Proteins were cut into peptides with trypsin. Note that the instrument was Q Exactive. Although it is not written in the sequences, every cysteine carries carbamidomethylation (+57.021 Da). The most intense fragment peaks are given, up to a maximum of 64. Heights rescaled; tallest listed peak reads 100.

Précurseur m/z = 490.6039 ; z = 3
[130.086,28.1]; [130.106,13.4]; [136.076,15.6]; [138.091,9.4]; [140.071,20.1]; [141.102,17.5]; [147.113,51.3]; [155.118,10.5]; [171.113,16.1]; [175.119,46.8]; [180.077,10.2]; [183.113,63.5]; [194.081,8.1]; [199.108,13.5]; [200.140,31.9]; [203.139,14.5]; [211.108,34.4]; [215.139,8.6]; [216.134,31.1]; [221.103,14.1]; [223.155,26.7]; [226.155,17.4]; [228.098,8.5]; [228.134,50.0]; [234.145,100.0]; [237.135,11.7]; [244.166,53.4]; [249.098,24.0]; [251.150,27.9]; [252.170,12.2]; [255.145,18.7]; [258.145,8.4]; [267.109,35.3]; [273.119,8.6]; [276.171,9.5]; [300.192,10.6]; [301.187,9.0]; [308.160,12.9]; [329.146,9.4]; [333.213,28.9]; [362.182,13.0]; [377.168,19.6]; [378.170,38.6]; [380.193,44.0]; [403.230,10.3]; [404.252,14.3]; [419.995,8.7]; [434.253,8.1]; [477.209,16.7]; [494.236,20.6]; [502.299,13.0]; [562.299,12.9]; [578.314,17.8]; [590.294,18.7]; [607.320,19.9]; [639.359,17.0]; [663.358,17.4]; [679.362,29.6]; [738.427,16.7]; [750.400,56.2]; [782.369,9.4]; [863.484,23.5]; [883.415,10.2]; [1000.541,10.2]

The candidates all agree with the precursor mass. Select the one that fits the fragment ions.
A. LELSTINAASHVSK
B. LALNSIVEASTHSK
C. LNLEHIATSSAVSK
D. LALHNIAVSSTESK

Option C: LNLEHIATSSAVSK. Match counts for b and y ions: 4 for A, 2 for B, 11 for C and 2 for D.

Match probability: 99%
Marked peaks:
y_1-NH3: 130.086
y_1: 147.113
a_2: 200.140
b_2-NH3: 211.108
y_2-H2O: 216.134
b_2: 228.134
y_2: 234.145
int(SAV): 258.145
y_3: 333.213
int(LEH-H2O): 362.182
int(LEH): 380.193
y_4: 404.252
int(NLEH): 494.236
y_6: 578.314
b_5-NH3: 590.294
b_5: 607.320
y_7: 679.362
y_8: 750.400
y_9: 863.484
y_10: 1000.541